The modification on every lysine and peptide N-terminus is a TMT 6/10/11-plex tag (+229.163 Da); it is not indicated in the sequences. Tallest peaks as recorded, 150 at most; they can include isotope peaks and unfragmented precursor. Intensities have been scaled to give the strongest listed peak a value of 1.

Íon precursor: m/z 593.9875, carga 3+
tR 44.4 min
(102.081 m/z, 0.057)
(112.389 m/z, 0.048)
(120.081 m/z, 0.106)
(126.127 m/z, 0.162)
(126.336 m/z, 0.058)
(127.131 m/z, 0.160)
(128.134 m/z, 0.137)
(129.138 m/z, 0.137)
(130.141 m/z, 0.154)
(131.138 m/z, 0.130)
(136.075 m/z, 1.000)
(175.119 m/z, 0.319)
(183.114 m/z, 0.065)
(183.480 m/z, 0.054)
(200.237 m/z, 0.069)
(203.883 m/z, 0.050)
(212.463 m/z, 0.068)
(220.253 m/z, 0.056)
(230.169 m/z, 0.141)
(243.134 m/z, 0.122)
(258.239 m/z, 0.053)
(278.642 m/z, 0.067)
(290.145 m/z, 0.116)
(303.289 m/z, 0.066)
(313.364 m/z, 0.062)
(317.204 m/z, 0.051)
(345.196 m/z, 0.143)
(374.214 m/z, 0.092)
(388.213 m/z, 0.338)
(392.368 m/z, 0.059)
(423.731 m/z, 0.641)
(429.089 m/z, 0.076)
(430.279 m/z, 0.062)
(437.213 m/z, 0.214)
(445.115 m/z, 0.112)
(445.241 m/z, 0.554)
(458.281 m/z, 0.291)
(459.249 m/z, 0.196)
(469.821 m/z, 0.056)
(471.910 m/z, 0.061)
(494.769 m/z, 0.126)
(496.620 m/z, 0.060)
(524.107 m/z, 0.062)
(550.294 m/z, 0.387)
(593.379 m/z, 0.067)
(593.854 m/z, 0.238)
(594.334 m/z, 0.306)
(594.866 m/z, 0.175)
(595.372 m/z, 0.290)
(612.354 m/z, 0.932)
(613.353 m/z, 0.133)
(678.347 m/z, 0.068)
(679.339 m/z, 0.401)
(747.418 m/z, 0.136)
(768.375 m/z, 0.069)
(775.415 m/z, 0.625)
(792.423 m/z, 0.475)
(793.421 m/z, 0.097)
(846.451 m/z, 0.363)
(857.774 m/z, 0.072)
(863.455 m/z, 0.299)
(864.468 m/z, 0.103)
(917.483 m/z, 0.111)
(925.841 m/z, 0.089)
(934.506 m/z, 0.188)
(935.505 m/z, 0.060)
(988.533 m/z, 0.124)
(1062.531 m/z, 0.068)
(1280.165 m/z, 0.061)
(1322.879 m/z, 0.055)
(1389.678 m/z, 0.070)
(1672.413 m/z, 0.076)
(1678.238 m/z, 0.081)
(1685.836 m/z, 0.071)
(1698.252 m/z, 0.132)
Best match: DIPGYAAALELFDR
ID confidence: fairly confident
Precursor error: +0.0 ppm
Explained intensity: 59%
Bond coverage: 12 of 13
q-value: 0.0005
Observed mass: 1778.941 Da
Order not shown by the fragments: P3-G4
Peaks accounted for: 120.081 [immonium F], 126.127 [reporter], 127.131 [reporter], 128.134 [reporter], 129.138 [reporter], 130.141 [reporter], 131.138 [reporter], 136.075 [immonium Y], 175.119 [y1], 230.169 [intact tag], 243.134 [LE internal], 290.145 [y2], 317.204 [a1], 345.196 [b1], 437.213 [y3], 458.281 [b2], 550.294 [y4], 612.354 [b4], 613.353 [b4 isotope], 679.339 [y5], 747.418 [a5], 775.415 [b5], 792.423 [y6], 793.421 [y6 isotope], 846.451 [b6], 863.455 [y7], 917.483 [b7], 934.506 [y8], 935.505 [y8 isotope], 988.533 [b8]

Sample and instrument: enzyme=trypsin. Which fragmentation method? HCD.